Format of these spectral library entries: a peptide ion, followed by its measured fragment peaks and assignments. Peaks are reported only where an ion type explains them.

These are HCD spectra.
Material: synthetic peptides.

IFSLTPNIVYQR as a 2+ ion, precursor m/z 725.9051
120.081 ... 6 (imm(F))
175.119 ... 2 (y1)
201.123 ... 3 (int. SL)
215.139 ... 2 (int. LT)
233.164 ... 32 (a2)
235.107 ... 2 (int. FS)
261.159 ... 25 (b2)
284.160 ... 3 (int. SLT-H2O)
302.170 ... 6 (int. SLT)
330.181 ... 16 (b3-H2O)
348.191 ... 18 (b3)
433.280 ... 3 (a4)
443.265 ... 9 (b4-H2O)
445.247 ... 11 (y7++)
449.239 ... 7 (int. FSLT)
461.275 ... 3 (b4)
466.240 ... 8 (y3)
495.771 ... 7 (y8++)
534.328 ... 5 (a5)
544.312 ... 13 (b5-H2O)
562.323 ... 9 (b5)
565.308 ... 8 (y4)
586.824 ... 11 (y10-H2O++)
595.829 ... 2 (y10++)
660.357 ... 3 (y11-H2O++)
669.363 ... 4 (y11++)
716.900 ... 16 (prec-H2O++)
792.436 ... 2 (y6)
889.487 ... 100 (y7)
990.535 ... 35 (y8)
1103.619 ... 9 (y9)
1190.651 ... 33 (y10)
1337.720 ... 2 (y11)
Match probability: 99%

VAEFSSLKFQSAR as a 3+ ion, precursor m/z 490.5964
120.081 ... 28 (imm(F))
143.118 ... 59 (a2)
171.113 ... 56 (b2)
173.092 ... 11 (int. AE-CO)
175.119 ... 14 (y1)
201.087 ... 20 (int. AE)
242.186 ... 6 (int. LK)
249.123 ... 21 (int. EF-CO)
259.107 ... 6 (int. EF-H2O)
277.118 ... 6 (int. EF)
300.156 ... 12 (b3)
333.187 ... 13 (y3)
368.708 ... 14 (y6++)
425.252 ... 9 (y7++)
461.248 ... 20 (y4)
468.767 ... 26 (y8++)
512.283 ... 62 (y9++)
585.817 ... 75 (y10++)
608.314 ... 77 (y5)
641.332 ... 45 (y11-H2O++)
650.338 ... 73 (y11++)
676.851 ... 10 (y12-H2O++)
677.353 ... 11 (y12-H2O++ 13C)
685.856 ... 100 (y12++)
736.410 ... 53 (y6)
849.493 ... 21 (y7)
936.526 ... 18 (y8)
1023.554 ... 29 (y9)
1170.624 ... 9 (y10)
Match probability: 99%

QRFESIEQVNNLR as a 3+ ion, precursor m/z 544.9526
101.071 ... 8 (a1)
102.055 ... 14 (imm(E))
120.081 ... 6 (imm(F))
175.119 ... 21 (y1)
229.093 ... 7 (int. NN)
240.097 ... 17 (int. EQ-H2O)
258.109 ... 7 (int. EQ)
268.140 ... 8 (b2-NH3)
285.167 ... 6 (b2)
288.203 ... 13 (y2)
315.652 ... 10 (b5-H2O++)
385.219 ... 7 (y3-NH3)
402.245 ... 17 (y3)
499.262 ... 15 (y4-NH3)
516.288 ... 100 (y4)
561.277 ... 31 (b4)
615.356 ... 77 (y5)
620.314 ... 17 (a5)
630.299 ... 42 (b5-H2O)
648.309 ... 99 (b5)
726.389 ... 28 (y6-NH3)
733.399 ... 45 (a6)
743.414 ... 63 (y6)
761.393 ... 48 (b6)
854.448 ... 14 (y7-H2O)
855.437 ... 13 (y7-NH3)
862.441 ... 11 (a7)
872.455 ... 41 (y7)
890.435 ... 38 (b7)
1018.496 ... 15 (b8)
Match probability: 99%

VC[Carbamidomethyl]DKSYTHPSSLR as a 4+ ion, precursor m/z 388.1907
110.071 ... 24 (imm(H))
133.043 ... 3 (imm(C(cam)))
136.076 ... 12 (imm(Y))
175.119 ... 8 (y1)
276.065 ... 4 (int. C[Carbamidomethyl]D)
280.163 ... 56 (y5++)
348.692 ... 3 (y6++)
375.235 ... 9 (y3)
430.886 ... 6 (y11+++)
431.221 ... 7 (y11+++ 13C)
462.268 ... 23 (y4)
480.752 ... 5 (y8++)
484.229 ... 100 (y12+++)
524.264 ... 17 (y9++)
559.320 ... 66 (y5)
588.313 ... 6 (y10++)
696.380 ... 3 (y6)
Match probability: 99%